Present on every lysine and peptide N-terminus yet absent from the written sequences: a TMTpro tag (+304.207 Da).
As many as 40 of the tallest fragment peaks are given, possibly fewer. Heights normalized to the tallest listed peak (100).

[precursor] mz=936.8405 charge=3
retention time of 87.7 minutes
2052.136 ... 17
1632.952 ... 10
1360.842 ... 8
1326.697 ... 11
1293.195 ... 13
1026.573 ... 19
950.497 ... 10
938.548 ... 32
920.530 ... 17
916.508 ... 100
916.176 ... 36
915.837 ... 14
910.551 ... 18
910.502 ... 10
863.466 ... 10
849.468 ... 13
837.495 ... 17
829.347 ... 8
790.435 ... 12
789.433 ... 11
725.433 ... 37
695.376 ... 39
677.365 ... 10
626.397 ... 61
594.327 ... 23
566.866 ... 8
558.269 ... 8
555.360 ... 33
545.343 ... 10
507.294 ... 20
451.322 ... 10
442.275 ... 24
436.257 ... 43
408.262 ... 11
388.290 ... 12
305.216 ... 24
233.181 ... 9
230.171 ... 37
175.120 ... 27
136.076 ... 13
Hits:
1. MASTPASYGNTTTKPM[Oxidation]GLLSR [0.90]
Formula: C108[13C]14H204N28[15N]4O38S2 | Monoisotopic mass: 2807.4807 Da | Intensity explained: 34% | Protein: Sec1 family domain-containing protein 1 (Scfd1, Q8BRF7) | Species: Mus musculus | Order not shown by the fragments: P5-A6, Y8-K14, P15-M16, G17-S20
Matched peaks: imm(Y) at 136.076; y_1 at 175.120; whole tag at 305.216; a_1 at 408.262; b_1 at 436.257; b_2 at 507.294; y_5 at 545.343; b_3 at 594.327; b_4-H2O at 677.365; b_4 at 695.376; y_7-CH4SO at 725.433; y_7 at 789.433; b_6 at 863.466; b_7 at 950.497

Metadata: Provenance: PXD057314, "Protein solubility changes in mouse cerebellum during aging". organism=Mus musculus. Sample details: run type: fraction series; material: cerebellum; fraction: 20. enzyme=trypsin. The peptide ions were fragmented by HCD; the mass spectrometer was Orbitrap Exploris 480.